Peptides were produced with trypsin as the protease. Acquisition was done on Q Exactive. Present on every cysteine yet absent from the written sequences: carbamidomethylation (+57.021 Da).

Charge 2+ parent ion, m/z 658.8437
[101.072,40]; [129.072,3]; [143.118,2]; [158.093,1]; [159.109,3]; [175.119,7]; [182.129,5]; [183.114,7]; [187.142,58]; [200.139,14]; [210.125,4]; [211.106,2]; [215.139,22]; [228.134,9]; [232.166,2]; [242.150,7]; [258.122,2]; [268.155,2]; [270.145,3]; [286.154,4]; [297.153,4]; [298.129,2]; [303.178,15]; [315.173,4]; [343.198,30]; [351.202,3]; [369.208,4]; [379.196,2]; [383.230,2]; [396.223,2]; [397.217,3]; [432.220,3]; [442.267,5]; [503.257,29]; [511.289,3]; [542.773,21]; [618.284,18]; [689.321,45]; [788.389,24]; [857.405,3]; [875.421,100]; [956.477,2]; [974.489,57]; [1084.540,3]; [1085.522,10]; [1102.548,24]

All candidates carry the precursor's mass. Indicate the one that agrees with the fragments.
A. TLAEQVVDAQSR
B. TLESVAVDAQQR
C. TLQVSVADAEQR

Answer: C (TLQVSVADAEQR).

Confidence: 99%
What each peak is: 175.119 = y1; 303.178 = y2; 432.220 = y3; 503.257 = y4; 618.284 = y5; 689.321 = y6; 788.389 = y7; 875.421 = y8; 974.489 = y9; 1102.548 = y10; 215.139 = b2; 343.198 = b3; 442.267 = b4; 158.093 = y1-NH3; 286.154 = y2-NH3; 857.405 = y8-H2O; 956.477 = y9-H2O; 1084.540 = y10-H2O; 1085.522 = y10-NH3; 542.773 = y10-H2O++; 511.289 = b5-H2O; 187.142 = a2; 200.139 = internal QV-CO; 228.134 = internal QV; 242.150 = internal LQ; 101.072 = imm(Q)